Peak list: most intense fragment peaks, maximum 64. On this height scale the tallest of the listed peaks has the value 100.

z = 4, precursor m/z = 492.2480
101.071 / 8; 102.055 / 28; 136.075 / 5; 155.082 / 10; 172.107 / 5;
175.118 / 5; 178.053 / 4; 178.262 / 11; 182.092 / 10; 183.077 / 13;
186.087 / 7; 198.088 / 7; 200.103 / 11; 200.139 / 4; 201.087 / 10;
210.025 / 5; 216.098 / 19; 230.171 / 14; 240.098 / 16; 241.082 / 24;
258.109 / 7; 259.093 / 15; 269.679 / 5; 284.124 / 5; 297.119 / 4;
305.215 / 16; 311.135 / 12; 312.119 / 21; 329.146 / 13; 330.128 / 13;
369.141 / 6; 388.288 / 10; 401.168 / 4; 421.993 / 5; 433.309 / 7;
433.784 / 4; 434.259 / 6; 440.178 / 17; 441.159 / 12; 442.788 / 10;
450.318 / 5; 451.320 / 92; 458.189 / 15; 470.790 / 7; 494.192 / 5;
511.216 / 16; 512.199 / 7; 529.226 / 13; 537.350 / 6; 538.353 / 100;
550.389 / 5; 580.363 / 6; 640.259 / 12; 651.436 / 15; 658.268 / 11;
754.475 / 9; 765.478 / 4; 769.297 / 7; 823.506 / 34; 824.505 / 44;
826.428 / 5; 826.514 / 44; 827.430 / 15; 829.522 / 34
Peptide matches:
- QAEEAEEQANTNLSK(tmtpro) (prob. 99%)
PTMs: a TMTpro tag on K15 | Molecular formula: C74[13C]7H133N21[15N]2O33 | Monoisotopic mass: 1964.9612 Da | Precursor error: +0.9 ppm | Matched intensity: 64% | Backbone bonds with an ion: 9 of 14 | Measured neutral mass: 1964.963 Da | Order taken from the database: Q1-A2, E7-T11
Assignments:
101.071 / 8 a1; 102.055 / 28 Imm-E; 136.075 / 5 unknown; 155.082 / 10 unknown; 172.107 / 5 a2;
175.118 / 5 unknown; 178.053 / 4 unknown; 178.262 / 11 unknown; 182.092 / 10 b2-H2O; 183.077 / 13 b2-NH3;
186.087 / 7 internal AN; 198.088 / 7 internal NT-H2O; 200.103 / 11 b2; 200.139 / 4 unknown; 201.087 / 10 internal AE;
210.025 / 5 unknown; 216.098 / 19 internal NT; 230.171 / 14 unknown; 240.098 / 16 internal EQ-H2O; 241.082 / 24 internal EE-H2O;
258.109 / 7 internal EQ; 259.093 / 15 internal EE; 269.679 / 5 y2(2+); 284.124 / 5 unknown; 297.119 / 4 unknown;
305.215 / 16 tag ion; 311.135 / 12 b3-H2O; 312.119 / 21 b3-NH3; 329.146 / 13 b3; 330.128 / 13 internal AEE;
369.141 / 6 unknown; 388.288 / 10 unknown; 401.168 / 4 internal AEEA; 421.993 / 5 unknown; 433.309 / 7 y1-H2O;
433.784 / 4 unknown; 434.259 / 6 unknown; 440.178 / 17 b4-H2O; 441.159 / 12 b4-NH3; 442.788 / 10 unknown;
450.318 / 5 unknown; 451.320 / 92 y1; 458.189 / 15 b4; 470.790 / 7 unknown; 494.192 / 5 unknown;
511.216 / 16 b5-H2O; 512.199 / 7 b5-NH3; 529.226 / 13 b5; 537.350 / 6 unknown; 538.353 / 100 y2;
550.389 / 5 unknown; 580.363 / 6 unknown; 640.259 / 12 b6-H2O; 651.436 / 15 y3; 658.268 / 11 b6;
754.475 / 9 unknown; 765.478 / 4 y4; 769.297 / 7 b7-H2O; 823.506 / 34 unknown; 824.505 / 44 unknown;
826.428 / 5 unknown; 826.514 / 44 unknown; 827.430 / 15 unknown; 829.522 / 34 unknown

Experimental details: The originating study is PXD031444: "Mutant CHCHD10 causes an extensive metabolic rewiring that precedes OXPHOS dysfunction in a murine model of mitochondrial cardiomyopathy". The sample is from Mus musculus. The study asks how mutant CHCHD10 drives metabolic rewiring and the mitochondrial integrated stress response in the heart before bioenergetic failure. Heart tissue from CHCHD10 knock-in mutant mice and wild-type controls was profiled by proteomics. Digestion enzyme: trypsin. Acquired on Orbitrap Fusion Lumos with HCD.